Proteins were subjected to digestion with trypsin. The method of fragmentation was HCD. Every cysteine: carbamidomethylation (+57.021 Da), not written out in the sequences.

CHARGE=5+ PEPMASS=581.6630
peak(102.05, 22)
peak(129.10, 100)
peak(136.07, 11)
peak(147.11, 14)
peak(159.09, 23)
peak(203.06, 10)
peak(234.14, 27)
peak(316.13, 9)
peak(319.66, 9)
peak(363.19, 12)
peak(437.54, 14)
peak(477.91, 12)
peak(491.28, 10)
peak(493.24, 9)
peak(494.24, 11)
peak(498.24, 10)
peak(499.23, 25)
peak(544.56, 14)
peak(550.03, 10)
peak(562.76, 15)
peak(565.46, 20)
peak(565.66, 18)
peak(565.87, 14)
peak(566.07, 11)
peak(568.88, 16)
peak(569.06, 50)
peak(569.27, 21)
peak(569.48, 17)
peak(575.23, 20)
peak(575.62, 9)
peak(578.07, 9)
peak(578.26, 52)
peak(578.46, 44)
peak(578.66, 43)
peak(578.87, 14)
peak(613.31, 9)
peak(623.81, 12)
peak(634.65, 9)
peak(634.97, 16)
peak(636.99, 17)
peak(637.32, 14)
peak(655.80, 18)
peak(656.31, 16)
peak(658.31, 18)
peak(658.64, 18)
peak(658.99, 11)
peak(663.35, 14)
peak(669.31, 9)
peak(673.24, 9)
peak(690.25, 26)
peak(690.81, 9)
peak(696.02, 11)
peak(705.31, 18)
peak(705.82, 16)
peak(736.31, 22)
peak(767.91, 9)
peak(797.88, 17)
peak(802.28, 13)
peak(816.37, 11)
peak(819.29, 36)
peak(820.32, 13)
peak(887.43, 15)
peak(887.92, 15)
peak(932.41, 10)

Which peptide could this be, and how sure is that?
1) KDDTDDEIAKYDGKWEVEEM(+15.99)KESK, 0.99

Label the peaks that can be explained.
Imm-E (102.05), y1-H2O (129.10), Imm-Y (136.07), y1 (147.11), Imm-W (159.09), y2 (234.14), y5 2+ (319.66), y3 (363.19), y10 3+ (437.54), y4 (491.28), y8 2+ (498.24), y12 3+ (499.23), y9 2+ (562.76), b5 (575.23), p-H2O 5+ (578.07), p-NH3 5+ (578.26), p-NH3 5+ iso1 (578.46), p-NH3 5+ iso2 (578.66), y15 3+ (634.65), y10 2+ (655.80), y16 3+ (658.31), b6-NH3 (673.24), b6 (690.25), y17 3+ (696.02), b12 2+ (705.31), b7-NH3 (802.28), b7 (819.29)

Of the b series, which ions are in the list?
b5, b6, b7 and b12.